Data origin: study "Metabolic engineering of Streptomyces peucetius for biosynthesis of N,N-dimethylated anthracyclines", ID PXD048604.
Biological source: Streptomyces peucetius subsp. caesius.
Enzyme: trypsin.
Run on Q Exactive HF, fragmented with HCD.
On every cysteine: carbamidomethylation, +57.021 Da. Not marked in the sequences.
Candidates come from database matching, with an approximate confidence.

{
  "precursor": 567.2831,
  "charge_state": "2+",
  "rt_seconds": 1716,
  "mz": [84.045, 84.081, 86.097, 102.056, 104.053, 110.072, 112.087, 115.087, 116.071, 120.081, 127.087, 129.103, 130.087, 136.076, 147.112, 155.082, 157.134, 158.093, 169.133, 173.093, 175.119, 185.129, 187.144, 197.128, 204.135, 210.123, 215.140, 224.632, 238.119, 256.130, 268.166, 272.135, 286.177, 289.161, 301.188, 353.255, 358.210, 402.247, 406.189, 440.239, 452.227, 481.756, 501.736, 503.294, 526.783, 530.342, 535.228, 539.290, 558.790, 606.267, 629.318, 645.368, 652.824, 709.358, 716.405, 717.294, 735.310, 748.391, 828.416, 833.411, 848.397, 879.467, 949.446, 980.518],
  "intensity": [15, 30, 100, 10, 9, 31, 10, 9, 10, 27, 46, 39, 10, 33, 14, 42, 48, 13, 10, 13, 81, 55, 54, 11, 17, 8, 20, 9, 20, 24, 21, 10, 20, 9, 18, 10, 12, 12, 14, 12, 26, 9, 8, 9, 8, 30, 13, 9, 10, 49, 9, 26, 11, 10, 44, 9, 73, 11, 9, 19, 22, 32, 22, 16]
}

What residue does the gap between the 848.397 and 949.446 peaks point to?
The observed gap, 101.049, agrees with the residue mass of threonine (T), 101.048.

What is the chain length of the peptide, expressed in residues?
It contains 10 residues.

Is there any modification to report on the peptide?
Negative.

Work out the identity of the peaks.
175.119 y1, 406.189 y3, 535.228 y4, 606.267 y5, 735.310 y6, 848.397 y7, 949.446 y8, 185.129 b2, 286.177 b3, 158.093 y1-17, 717.294 y6-18, 501.736 y9-18^2, 268.166 b3-18, 157.134 a2, 84.045 Imm-E-18, 86.097 Imm-L/I, 102.056 Imm-E, 112.087 Imm-R-17

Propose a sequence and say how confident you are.
1) LATLEAECAR (90%)
Looks chimeric with: RAGIACFGPGK [z=2] - 147.112 y1, 204.135 y2, 301.188 y3, 358.210 y4, 629.318 b6, 833.411 b8